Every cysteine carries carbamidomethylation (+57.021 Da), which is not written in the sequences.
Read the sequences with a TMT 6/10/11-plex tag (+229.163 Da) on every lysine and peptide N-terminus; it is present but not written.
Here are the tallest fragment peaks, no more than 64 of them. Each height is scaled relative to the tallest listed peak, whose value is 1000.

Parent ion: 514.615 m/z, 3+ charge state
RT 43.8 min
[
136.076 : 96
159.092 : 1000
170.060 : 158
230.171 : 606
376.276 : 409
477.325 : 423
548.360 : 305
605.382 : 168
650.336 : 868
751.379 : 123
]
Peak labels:
- 159.09: Imm-W
- 230.17: whole tag
- 376.28: y1
- 477.33: y2
- 548.36: y3
- 605.38: y4
- 650.34: b4
- 751.38: b5
Hits:
1) FGTDTWGATK | very strong
Modifications: only the fixed ones
Molecular formula: C65[13C]8H110N14[15N]2O20
Theoretical neutral mass: 1540.8291 Da
Explained intensity: 94%
Backbone bonds with an ion: 6 of 9
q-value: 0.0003
Residues whose order the peaks leave open: F1-D4

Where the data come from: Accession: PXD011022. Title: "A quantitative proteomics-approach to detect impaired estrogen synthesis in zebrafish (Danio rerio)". Species of origin: Danio rerio. Conditions of this sample: material: liver; time: 21 days exposure. The proteins had been digested by trypsin. Tandem mass spectra were obtained on Q Exactive.